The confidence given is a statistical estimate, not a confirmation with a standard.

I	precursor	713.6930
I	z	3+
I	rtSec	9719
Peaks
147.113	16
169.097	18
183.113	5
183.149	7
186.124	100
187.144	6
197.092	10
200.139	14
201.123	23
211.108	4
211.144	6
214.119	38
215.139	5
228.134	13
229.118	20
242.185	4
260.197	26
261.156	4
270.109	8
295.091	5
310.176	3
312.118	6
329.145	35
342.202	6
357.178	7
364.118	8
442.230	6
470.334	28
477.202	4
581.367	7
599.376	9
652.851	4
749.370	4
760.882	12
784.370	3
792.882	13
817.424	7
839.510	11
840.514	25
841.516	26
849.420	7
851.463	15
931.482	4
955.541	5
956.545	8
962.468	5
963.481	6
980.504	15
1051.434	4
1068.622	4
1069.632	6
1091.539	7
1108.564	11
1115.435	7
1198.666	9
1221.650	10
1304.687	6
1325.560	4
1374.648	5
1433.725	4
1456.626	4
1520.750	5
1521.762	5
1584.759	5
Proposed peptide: NVDLLSEM(ox)LQEHDEPILK
Conf.: very high
Modified residues: oxidation on M8
Molecular formula: C92H151N23O33S
Error: +0.3 ppm
Intensity explained: 71%
Bonds covered: 14 of 17
Protein: Nucleosome assembly protein 1-like 1 isoform X1 (nap1l1, A0A8M2BJ06)
Residues: 176-193
Protein's organism: Danio rerio
Identified fragments: 147.113 [y1], 183.113 [int LS-H2O], 183.149 [int PI-CO], 186.124 [a2], 187.144 [y3++], 197.092 [b2-NH3], 201.123 [int LS], 211.144 [int PI], 214.119 [b2], 229.118 [int DL], 242.185 [y2-H2O], 260.197 [y2], 312.118 [b3-NH3], 329.145 [b3], 342.202 [int DLL], 364.118 [int SEM(ox)], 442.230 [b4], 470.334 [y4], 477.202 [int LSEM(ox)], 581.367 [y5-H2O], 599.376 [y5], 749.370 [y12++], 760.882 [y13-CH4SO++], 784.370 [y13-NH3++], 792.882 [y13++], 817.424 [y14-CH4SO++], 849.420 [y14++], 851.463 [y7], 931.482 [y16-CH4SO++], 963.481 [y16++], 980.504 [y8], 1091.539 [y9-NH3], 1108.564 [y9], 1221.650 [y10], 1304.687 [y11-CH4SO], 1433.725 [y12-CH4SO], 1520.750 [y13-CH4SO], 1521.762 [y13-CH4SO M+1], 1584.759 [y13]

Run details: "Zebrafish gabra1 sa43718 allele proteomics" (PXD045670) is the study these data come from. The sample material stems from Danio rerio. TCA precipitation, PreOmics iST tryptic digestion, C18 nanoLC (180 min gradient), Q Exactive Plus DDA top10 positive mode, label-free spectral counts. Digestion: trypsin.